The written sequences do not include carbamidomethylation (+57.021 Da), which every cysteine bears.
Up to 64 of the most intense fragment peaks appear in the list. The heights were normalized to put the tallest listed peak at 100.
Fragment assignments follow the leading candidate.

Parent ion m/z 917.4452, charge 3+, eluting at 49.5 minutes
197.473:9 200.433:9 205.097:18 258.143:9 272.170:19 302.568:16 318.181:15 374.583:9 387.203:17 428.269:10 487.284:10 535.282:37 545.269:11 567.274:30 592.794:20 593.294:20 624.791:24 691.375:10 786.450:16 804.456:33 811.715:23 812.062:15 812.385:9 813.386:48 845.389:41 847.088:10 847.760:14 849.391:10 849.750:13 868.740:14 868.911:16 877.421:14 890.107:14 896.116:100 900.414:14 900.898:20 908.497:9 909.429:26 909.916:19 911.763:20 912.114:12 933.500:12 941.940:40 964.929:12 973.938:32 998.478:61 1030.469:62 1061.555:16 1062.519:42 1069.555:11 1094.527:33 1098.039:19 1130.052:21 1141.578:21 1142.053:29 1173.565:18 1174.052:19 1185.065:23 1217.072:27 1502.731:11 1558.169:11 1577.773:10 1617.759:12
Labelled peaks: b2 (205.097), int. GLS (258.143), y2 (272.170), b3 (318.181), b4-H2O (387.203), y3 (428.269), y9-CH4SO²⁺ (535.282), b6-H2O (545.269), y9²⁺ (567.274), y10-CH4SO²⁺ (592.794), y10-CH4SO²⁺ iso1 (593.294), y10²⁺ (624.791), b7 (691.375), b8-H2O (786.450), b8 (804.456), y22³⁺ (811.715), y15-CH4SO²⁺ (813.386), y15²⁺ (845.389), y16-H2O²⁺ (900.414), y16-NH3²⁺ (900.898), y16²⁺ (909.429), p-NH3³⁺ (911.763), b9 (933.500), y17-CH4SO²⁺ (941.940), y17-H2O²⁺ (964.929), y17²⁺ (973.938), y18-CH4SO²⁺ (998.478), y18²⁺ (1030.469), b10 (1061.555), y19-CH4SO²⁺ (1062.519), y9-CH4SO (1069.555), y19²⁺ (1094.527), y20-CH4SO²⁺ (1098.039), y20²⁺ (1130.052), b11-NH3 (1141.578), y21²⁺ (1173.565), y22-CH4SO²⁺ (1185.065), y22²⁺ (1217.072), b15 (1502.731), b16 (1617.759)
Peptide: FGLSSAKLEQPSAADDSVGM[Oxidation]WERPR
Est. probability: 99%
Theoretical neutral mass: 2749.3130 Da | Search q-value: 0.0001 | Organism: Aspergillus brasiliensis | Precursor neutral mass: 2749.314 Da | Residues the ladder does not order: F1-G2, P11-D15, S17-E22, P24-R25

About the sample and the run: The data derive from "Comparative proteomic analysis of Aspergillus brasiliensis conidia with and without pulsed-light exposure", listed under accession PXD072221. Taxonomy: Aspergillus brasiliensis CBS 101740. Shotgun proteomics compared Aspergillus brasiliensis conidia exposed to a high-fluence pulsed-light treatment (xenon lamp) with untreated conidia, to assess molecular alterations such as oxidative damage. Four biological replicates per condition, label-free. Sample conditions: strain: CBS 101740; material: conidia; treatment: untreated control; dose: 0 J/cm2. Cleavage enzyme: trypsin. The peptides were measured on Q Exactive HF.